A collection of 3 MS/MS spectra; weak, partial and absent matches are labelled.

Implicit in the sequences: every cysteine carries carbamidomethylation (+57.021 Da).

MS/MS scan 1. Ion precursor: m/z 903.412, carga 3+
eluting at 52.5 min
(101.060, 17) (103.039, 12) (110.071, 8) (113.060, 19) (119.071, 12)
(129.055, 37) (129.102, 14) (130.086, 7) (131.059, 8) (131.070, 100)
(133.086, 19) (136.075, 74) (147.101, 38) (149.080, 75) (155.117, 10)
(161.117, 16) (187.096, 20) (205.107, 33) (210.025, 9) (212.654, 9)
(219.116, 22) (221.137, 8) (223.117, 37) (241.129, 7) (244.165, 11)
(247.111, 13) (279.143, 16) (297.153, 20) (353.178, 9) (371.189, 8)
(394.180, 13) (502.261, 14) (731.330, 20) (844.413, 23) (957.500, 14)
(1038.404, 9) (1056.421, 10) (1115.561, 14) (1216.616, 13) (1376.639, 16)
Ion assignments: 129.102 = y1-H2O | 130.086 = y1-NH3 | 136.075 = immonium Y | 219.116 = a2 | 244.165 = y2 | 247.111 = b2 | 394.180 = b3 | 502.261 = y5 | 731.330 = y7 | 844.413 = y8 | 957.500 = y9 | 1038.404 = b11-H2O | 1056.421 = b11 | 1115.561 = y11 | 1216.616 = y12 | 1376.639 = y13
Best match: M(ox)VFTSSADGGSYICTGTLLNN(deam)GNSPK, fair; M(ox)VFTSSADGGSYICTGTLLN(deam)NGNSPK, speculative
Precursor neutral mass: 2707.214 Da

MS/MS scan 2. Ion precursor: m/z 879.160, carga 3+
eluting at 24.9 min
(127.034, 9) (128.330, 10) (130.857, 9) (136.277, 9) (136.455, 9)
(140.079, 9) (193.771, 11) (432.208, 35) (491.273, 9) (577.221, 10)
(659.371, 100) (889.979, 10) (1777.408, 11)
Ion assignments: -
Best match: no reliable match
Precursor neutral mass: 2634.458 Da

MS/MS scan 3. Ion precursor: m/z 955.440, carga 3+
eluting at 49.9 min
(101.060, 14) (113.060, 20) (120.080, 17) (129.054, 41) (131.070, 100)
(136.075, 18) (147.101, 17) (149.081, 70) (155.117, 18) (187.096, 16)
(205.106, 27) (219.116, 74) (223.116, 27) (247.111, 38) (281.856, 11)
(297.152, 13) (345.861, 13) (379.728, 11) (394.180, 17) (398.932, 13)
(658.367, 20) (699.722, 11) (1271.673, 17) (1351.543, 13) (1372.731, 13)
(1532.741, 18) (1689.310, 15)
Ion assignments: 120.080 = immonium F | 136.075 = immonium Y | 219.116 = a2 | 247.111 = b2 | 394.180 = b3 | 658.367 = y6 | 1271.673 = y12 | 1372.731 = y13 | 1532.741 = y14
Best match: M(ox)VFTSSADGGSYICTGTLLNN(deam)GNSPKR, tentative
Precursor neutral mass: 2863.298 Da

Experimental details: For digestion, trypsin was used. Spectra from Q Exactive, fragmentation method HCD.